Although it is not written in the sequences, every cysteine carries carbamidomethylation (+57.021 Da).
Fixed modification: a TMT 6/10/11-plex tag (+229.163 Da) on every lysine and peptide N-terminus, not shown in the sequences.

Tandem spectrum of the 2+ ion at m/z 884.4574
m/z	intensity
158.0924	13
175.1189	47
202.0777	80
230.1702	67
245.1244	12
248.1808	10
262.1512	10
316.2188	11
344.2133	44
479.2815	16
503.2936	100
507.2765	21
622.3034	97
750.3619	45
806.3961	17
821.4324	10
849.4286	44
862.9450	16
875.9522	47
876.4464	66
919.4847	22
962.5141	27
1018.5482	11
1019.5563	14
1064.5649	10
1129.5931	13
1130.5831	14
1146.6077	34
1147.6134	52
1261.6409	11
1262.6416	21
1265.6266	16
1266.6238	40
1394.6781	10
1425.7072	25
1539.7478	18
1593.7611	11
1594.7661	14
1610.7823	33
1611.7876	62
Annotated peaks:
503.2936,y4+
622.3034,b3+
230.1702,intact tag
876.4464,p-NH3++ isotope
175.1189,y1+
875.9522,p-NH3++
750.3619,b4+
344.2133,b1+
849.4286,b5+
1146.6077,y10+
962.5141,b6+
919.4847,y8+
507.2765,b2+
806.3961,y7+
1265.6266,b9+
479.2815,a2+
158.0924,y1-NH3+
1129.5931,y10-NH3+
245.1244,y2-NH3+
316.2188,a1+
1018.5482,y9+
1261.6409,y11+
262.1512,y2+
821.4324,a5+
Candidate peptides:
  NYDQVLTSDQLSR (prob. 99%)
Modified residues: only the fixed ones
Formula: C72[13C]4H123N20[15N]O27
Calculated monoisotopic mass: 1766.9002 Da
Share of listed intensity explained: 65%
Bonds covered: 9 of 12
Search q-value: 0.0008
Neutral mass: 1766.900 Da

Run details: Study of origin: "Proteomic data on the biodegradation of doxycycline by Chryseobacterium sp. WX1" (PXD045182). Sample origin: Chryseobacterium sp. P567. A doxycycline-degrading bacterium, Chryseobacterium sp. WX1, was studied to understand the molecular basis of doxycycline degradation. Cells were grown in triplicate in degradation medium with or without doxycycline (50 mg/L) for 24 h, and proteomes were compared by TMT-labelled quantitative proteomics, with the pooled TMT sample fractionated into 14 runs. Recorded for this sample: strain: WX1; material: cells; time: 24 h; medium: doxycycline degradation medium. Digest: trypsin. The measurements used Orbitrap Exploris 480 as the mass spectrometer and HCD for fragmentation.